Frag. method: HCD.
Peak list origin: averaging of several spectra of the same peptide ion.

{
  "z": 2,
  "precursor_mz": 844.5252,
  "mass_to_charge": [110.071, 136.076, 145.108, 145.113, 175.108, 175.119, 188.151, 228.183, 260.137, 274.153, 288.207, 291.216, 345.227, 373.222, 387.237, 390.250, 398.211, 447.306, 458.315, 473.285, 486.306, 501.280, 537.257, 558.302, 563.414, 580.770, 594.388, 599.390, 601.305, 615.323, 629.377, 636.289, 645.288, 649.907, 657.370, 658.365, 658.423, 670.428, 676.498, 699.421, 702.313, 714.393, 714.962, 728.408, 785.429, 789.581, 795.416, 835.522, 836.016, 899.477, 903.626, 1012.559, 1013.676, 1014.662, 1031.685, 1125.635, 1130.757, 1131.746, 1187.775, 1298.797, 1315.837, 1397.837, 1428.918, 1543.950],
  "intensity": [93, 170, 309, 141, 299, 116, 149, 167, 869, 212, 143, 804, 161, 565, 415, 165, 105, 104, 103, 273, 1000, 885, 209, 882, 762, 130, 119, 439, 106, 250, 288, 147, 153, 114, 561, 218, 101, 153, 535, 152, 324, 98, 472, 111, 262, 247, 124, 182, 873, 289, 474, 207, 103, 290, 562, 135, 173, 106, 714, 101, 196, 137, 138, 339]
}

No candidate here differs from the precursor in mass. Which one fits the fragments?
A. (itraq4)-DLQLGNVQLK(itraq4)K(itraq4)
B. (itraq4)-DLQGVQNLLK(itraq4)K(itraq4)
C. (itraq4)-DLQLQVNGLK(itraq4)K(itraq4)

Best fit: B

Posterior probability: 99%
Peak labels: {"145.108": "tag ion", "260.137": "b(1)", "291.216": "y(1)", "345.227": "a(2)", "373.222": "b(2)", "473.285": "a(3)", "501.280": "b(3)", "558.302": "b(4)", "563.414": "y(2)", "594.388": "y(8)^2", "629.377": "a(5)", "649.907": "y(9)-17^2", "657.370": "b(5)", "658.365": "b(5)+i", "658.423": "y(9)^2", "676.498": "y(3)", "699.421": "b(10)^2", "714.962": "y(10)^2", "785.429": "b(6)", "789.581": "y(4)", "835.522": "parent-18^2", "836.016": "parent-17^2", "899.477": "b(7)", "903.626": "y(5)", "1012.559": "b(8)", "1014.662": "y(6)-17", "1031.685": "y(6)", "1125.635": "b(9)", "1130.757": "y(7)", "1131.746": "y(7)+i", "1187.775": "y(8)", "1298.797": "y(9)-17", "1315.837": "y(9)", "1397.837": "b(10)", "1428.918": "y(10)"}